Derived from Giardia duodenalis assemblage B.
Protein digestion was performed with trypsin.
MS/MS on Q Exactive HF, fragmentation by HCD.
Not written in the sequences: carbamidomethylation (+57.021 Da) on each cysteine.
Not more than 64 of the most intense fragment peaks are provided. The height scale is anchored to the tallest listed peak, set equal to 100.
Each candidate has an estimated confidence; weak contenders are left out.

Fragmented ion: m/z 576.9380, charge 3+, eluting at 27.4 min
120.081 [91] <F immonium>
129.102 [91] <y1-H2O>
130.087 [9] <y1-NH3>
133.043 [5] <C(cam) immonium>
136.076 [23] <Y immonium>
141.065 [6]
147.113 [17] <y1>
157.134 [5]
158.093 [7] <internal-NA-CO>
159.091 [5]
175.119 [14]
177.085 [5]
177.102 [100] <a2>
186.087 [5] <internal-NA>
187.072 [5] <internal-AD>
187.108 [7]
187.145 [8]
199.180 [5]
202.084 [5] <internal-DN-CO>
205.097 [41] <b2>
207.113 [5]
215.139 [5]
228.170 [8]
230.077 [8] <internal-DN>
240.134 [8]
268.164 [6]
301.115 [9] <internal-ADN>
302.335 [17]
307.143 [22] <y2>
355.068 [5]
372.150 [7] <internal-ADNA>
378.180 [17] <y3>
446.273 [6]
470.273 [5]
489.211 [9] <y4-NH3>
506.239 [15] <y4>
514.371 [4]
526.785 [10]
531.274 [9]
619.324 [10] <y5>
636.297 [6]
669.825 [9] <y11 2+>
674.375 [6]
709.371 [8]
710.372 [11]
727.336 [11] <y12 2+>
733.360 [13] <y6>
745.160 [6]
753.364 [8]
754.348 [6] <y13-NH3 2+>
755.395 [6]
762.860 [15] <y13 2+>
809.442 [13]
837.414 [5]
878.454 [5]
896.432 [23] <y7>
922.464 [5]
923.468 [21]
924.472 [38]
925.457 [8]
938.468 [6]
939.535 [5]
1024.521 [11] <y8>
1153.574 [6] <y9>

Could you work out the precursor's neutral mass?
Neutral mass: 1727.792 Da; formula: (m/z − 1.00728) × 3.

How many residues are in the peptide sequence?
15 amino acid residues.

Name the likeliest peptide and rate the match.
GFADNAEKYNIQACK (0.99)

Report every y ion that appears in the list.
y1, y2, y3, y4, y5, y6, y7, y8, y9, y11, y12 and y13.

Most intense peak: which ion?
m/z 177.102 represents a2, namely the first 2 residues (GF), charge 1+, minus CO.